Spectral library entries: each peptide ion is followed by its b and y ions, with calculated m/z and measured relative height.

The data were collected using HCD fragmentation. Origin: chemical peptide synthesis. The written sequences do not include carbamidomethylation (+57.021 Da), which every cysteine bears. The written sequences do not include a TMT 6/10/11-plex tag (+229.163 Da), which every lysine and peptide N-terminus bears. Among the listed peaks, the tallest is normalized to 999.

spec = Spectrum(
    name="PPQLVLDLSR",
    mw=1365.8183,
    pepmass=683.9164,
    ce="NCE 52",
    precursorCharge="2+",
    msms={175.119: (999, "y1"), 262.151: (180, "y2"), 327.223: (100, "b1"), 375.235: (789, "y3"), 424.276: (20, "b2"), 490.262: (80, "y4"), 552.334: (440, "b3"), 603.346: (40, "y5"), 665.418: (250, "b4"), 702.414: (30, "y6"), 764.487: (60, "b5"), 815.499: (20, "y7"), 877.571: (10, "b6"), 943.557: (10, "y8"), 992.598: (30, "b7"), 1040.610: (30, "y9")}
)

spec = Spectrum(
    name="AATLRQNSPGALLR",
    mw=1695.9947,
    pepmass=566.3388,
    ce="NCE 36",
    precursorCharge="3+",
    msms={175.119: (333, "y1"), 301.207: (148, "b1"), 313.703: (222, "y6^2"), 357.219: (37, "y7^2"), 371.742: (481, "b5^2"), 372.244: (296, "b2"), 435.772: (37, "b6^2"), 472.324: (74, "y4"), 473.292: (555, "b3"), 492.793: (185, "b7^2"), 529.346: (148, "y5"), 536.309: (370, "b8^2"), 586.376: (407, "b4"), 613.346: (962, "b10^2"), 626.398: (999, "y6"), 648.865: (370, "b11^2"), 663.386: (111, "y12^2"), 698.905: (259, "y13^2"), 705.407: (296, "b12^2"), 713.430: (333, "y7"), 761.949: (222, "b13^2"), 827.473: (259, "y8"), 955.532: (222, "y9")}
)

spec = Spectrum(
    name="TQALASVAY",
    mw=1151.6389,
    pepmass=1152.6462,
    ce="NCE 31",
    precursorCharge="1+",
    msms={331.218: (120, "b1"), 459.276: (310, "b2"), 530.314: (719, "b3"), 643.398: (839, "b4"), 714.435: (859, "b5"), 801.467: (999, "b6"), 900.535: (559, "b7"), 971.572: (500, "b8")}
)

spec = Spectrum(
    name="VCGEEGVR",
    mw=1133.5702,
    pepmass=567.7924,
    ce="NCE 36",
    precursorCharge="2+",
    msms={175.119: (999, "y1"), 329.239: (340, "b1"), 331.209: (599, "y3"), 460.251: (450, "y4"), 489.269: (100, "b2"), 646.315: (100, "y6"), 675.333: (679, "b4"), 804.376: (470, "b5"), 806.346: (519, "y7"), 861.397: (989, "b6"), 960.466: (400, "b7")}
)